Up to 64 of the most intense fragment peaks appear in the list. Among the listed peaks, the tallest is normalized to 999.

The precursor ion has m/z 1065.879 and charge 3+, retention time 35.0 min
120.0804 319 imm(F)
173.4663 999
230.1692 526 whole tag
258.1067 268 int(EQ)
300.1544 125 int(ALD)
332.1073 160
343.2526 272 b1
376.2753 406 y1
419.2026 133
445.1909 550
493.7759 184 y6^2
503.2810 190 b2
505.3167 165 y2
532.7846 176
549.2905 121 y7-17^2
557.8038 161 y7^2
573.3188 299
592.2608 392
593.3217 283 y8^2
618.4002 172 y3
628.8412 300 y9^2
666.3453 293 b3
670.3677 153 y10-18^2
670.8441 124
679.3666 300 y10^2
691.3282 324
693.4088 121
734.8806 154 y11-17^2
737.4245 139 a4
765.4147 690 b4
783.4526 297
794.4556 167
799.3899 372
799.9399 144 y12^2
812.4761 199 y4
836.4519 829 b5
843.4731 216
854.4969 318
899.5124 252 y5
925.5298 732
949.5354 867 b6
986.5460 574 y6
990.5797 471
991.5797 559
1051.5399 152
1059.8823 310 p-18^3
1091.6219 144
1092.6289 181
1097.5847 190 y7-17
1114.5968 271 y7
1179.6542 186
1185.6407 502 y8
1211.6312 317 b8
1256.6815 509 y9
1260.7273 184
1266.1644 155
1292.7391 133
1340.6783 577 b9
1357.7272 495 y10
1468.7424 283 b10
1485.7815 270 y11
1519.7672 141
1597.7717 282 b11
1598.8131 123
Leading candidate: [TMT6plex]-LC[Carbamidomethyl]YVALDFEQEIQTAAQSSH[Carbamidomethyl]LEK[TMT6plex]
Probability: 0.90
Formula: C135[13C]8H225N33[15N]2O45S | Cleavages seen: 21 of 22 | Source protein: Actin (CTHT_0062070, G0SE15) | Protein positions: 216-238 | Organism: Chaetomium thermophilum | Precursor neutral mass: 3194.615 Da

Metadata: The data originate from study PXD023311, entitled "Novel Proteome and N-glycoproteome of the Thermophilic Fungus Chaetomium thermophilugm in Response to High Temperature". Sample from Thermochaetoides thermophila. Sample details: strain: CGMCC 3.17990; material: mycelium; medium: CCM medium; time: 3 days growth; temperature: 30, 50 and 55 °C mixed in one TMT set; fraction: 2. The protease here was trypsin. The instrument in this experiment was Q Exactive Plus; ions were fragmented by HCD.